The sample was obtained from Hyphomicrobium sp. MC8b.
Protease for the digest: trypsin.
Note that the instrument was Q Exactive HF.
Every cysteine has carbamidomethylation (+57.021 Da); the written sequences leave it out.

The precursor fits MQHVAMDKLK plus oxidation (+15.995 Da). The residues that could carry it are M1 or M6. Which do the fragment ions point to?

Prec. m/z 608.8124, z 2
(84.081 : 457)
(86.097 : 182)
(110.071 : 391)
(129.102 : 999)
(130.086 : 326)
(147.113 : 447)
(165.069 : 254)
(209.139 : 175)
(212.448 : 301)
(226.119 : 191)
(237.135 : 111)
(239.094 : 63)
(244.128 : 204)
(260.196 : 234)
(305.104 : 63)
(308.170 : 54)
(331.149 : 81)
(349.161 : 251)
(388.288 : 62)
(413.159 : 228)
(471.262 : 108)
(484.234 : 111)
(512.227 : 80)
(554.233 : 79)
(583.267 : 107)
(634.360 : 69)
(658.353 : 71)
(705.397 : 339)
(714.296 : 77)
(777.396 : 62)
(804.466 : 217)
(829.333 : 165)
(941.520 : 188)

With the modification on M1 there is a fit to b3 at 413.159, y6 at 705.397 and y7 at 804.466; with it on M6 there is not. site: M1 | peptide: M(+15.99)QHVAMDKLK.

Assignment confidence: 0.99
Fragment ions: 147.11 = y1 +K | 260.20 = y2 +L | 388.29 = y3 +K | 634.36 = y5 +MD | 705.40 = y6 +A | 804.47 = y7 +V | 941.52 = y8 +H | 471.26 = y8^2 | 413.16 = b3 +M(+15.99)QH | 512.23 = b4 +V | 583.27 = b5 +A | 714.30 = b6 +M | 829.33 = b7 +D | 129.10 = y1-H2O | 130.09 = y1-NH3 | 349.16 = b3-CH4SO | 484.23 = a4 | 209.14 = int(HV-CO) | 237.14 = int(HV) | 244.13 = int(DK) | 308.17 = int(HVA) | 84.08 = Imm-K-NH3 | 86.10 = Imm-L/I | 110.07 = Imm-H